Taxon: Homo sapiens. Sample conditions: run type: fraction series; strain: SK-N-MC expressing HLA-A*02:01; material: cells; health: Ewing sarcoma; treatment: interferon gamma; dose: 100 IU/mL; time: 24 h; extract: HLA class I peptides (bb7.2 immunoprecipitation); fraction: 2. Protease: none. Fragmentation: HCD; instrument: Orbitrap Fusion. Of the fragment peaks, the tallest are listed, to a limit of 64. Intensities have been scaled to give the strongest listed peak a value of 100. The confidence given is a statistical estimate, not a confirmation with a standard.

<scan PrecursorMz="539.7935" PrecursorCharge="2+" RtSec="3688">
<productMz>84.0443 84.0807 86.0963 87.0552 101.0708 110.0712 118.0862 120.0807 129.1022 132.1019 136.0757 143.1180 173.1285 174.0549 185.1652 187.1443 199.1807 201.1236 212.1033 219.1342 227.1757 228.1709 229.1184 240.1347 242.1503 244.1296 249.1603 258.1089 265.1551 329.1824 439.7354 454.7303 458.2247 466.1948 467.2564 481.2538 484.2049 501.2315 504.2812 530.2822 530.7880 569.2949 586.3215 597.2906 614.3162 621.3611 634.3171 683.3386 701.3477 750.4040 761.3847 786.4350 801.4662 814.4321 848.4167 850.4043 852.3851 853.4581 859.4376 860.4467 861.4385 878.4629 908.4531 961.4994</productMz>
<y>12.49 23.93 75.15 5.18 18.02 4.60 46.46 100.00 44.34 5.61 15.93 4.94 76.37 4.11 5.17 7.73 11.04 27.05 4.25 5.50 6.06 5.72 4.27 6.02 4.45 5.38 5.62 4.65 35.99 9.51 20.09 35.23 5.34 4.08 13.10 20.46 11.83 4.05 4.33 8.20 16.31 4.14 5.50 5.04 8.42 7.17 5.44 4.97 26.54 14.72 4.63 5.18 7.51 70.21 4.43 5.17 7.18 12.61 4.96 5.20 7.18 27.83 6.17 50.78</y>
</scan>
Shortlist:
  SLQEKDIFV, probability 0.99
Elemental formula: C49H79N11O16 | Calculated monoisotopic mass: 1077.5706 Da | Precursor mass error: +1.7 ppm | Intensity explained: 72% | Cleavages seen: 7 of 8 | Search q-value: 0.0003 | Protein: S-adenosyl-L-methionine-dependent tRNA 4-demethylwyosine synthase TYW1 (TYW1, Q9NV66) | Residues: 68-76 | Taxon: Homo sapiens | Neutral mass: 1077.572 Da | Order taken from the database: S1-L2
Peak assignments: {"imm. E-H2O": 84.0443, "imm. K-NH3": 84.0807, "imm. L/I": 86.0963, "imm. Q": 101.0708, "y1": 118.0862, "imm. F": 120.0807, "a2": 173.1285, "b2": 201.1236, "int. DI": 229.1184, "int. LQ": 242.1503, "int. KD": 244.1296, "int. QE": 258.1089, "y2": 265.1551, "b3": 329.1824, "y7 2+": 439.7354, "b4": 458.2247, "b8 2+": 481.2538, "int. QEKD": 501.2315, "int. KDIF": 504.2812, "parent-H2O 2+": 530.7880, "b5-NH3": 569.2949, "b5": 586.3215, "y5": 621.3611, "b6-H2O": 683.3386, "b6": 701.3477, "y6": 750.4040, "a7": 786.4350, "b7": 814.4321, "y7-H2O": 860.4467, "y7-NH3": 861.4385, "y7": 878.4629, "b8": 961.4994}